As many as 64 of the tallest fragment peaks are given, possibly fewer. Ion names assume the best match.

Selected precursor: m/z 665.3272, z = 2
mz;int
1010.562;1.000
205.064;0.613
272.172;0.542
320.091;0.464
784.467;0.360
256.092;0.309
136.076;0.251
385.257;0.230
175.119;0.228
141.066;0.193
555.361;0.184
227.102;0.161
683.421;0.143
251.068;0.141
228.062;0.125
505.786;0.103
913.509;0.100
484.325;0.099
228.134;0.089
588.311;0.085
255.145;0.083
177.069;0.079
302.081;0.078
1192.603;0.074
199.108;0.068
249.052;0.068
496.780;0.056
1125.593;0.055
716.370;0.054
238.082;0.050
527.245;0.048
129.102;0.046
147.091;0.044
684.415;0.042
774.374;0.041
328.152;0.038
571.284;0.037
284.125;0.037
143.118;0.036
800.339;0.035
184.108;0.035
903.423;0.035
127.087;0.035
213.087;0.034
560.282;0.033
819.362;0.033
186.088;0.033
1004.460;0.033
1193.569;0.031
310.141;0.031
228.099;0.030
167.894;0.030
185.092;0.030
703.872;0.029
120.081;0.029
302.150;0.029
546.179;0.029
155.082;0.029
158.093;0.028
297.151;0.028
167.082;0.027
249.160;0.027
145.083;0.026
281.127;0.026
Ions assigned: {"y1+": 175.119, "y2+": 272.172, "y3+": 385.257, "y4+": 484.325, "y5+": 555.361, "y6+": 683.421, "y7+": 784.467, "y8+": 913.509, "y9+": 1010.562, "y9++": 505.786, "y10+": 1125.593, "b2+": 205.064, "b3+": 320.091, "y1-NH3+": 158.093, "y2-NH3+": 255.145, "y9-H2O++": 496.780, "b2-CH4SO+": 141.066, "b3-CH4SO+": 256.092, "b3-H2O+": 302.081, "a2+": 177.069, "int(DP-CO)": 185.092, "int(PE-CO)": 199.108, "int(DP)": 213.087, "int(PE)": 227.102, "int(PET-H2O)": 310.141, "int(PET)": 328.152, "int(PETQA)": 527.245}
Likeliest peptide: M(ox)GDPETQAVLPR (99%)
Mods: oxidation on M1
Molecular formula: C55H92N16O20S
Theoretical neutral mass: 1328.6395 Da
Precursor mass error: +0.3 ppm
Explained intensity: 74%
Backbone bonds with an ion: 10 of 11
Source protein: Phosphoribosylamine--glycine ligase (purD, A0A918QDD9)
Protein positions: 294-305

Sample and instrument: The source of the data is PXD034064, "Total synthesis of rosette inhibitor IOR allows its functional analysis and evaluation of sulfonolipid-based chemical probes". Protease used: trypsin.